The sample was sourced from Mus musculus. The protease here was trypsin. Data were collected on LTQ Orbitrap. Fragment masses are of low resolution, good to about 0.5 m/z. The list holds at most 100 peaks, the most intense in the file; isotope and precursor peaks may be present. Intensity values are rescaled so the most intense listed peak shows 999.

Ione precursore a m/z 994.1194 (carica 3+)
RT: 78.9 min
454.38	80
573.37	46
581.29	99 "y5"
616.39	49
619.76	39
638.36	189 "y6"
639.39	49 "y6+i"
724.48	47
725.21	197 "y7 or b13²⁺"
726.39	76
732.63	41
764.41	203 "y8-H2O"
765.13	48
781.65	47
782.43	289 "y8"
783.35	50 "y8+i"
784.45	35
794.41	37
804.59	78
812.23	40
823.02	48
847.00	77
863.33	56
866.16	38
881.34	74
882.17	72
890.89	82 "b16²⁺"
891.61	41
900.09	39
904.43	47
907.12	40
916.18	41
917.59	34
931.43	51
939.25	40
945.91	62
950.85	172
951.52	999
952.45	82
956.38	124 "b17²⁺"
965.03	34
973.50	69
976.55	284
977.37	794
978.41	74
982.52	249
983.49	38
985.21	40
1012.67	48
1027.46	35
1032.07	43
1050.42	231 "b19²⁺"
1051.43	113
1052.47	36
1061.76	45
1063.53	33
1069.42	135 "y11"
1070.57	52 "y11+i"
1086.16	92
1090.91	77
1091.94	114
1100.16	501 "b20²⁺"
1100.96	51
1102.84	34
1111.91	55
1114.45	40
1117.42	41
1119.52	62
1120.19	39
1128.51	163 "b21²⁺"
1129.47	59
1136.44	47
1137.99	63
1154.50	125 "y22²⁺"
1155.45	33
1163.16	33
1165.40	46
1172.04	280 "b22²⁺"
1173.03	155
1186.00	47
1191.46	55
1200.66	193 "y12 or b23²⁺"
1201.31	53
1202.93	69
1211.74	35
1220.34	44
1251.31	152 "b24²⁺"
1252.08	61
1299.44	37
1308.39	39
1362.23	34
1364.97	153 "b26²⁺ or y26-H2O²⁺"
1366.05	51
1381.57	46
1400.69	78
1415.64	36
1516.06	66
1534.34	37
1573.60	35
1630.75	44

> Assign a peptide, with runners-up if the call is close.
#1 FSHDADPEVSYNSIFAMGMVGSGTNNAR(+6.02) - high, 99%

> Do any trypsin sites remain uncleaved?
It has none.